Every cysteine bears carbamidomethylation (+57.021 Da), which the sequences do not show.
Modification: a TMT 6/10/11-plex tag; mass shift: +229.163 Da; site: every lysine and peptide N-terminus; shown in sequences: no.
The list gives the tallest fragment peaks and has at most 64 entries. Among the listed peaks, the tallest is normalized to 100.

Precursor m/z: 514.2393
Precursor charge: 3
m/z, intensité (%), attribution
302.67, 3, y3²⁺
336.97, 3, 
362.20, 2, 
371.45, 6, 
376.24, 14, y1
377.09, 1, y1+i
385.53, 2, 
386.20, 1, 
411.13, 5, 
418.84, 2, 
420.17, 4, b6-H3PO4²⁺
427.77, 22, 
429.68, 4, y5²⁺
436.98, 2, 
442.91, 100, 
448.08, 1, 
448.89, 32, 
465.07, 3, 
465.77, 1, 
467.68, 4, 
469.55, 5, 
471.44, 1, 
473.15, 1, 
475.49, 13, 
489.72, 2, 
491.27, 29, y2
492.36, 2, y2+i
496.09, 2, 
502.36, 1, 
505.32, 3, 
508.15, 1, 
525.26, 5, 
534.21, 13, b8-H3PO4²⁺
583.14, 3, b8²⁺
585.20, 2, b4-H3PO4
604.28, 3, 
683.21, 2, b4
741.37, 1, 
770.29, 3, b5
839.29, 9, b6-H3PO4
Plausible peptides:
  SAS(ph)QSS(ph)LDK (0.50)
  S(ph)ASQSS(ph)LDK (0.45)

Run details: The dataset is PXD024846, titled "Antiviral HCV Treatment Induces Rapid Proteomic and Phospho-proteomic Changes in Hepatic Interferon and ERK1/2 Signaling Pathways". Sample origin: Homo sapiens. Sample details: material: liver biopsy; clinical group: chronic hepatitis C virus infection; treatment: before and after direct-acting antiviral therapy mixed in TMT plex. The instrument was Orbitrap Fusion. MS2 resolution: low (0.5 m/z tolerance).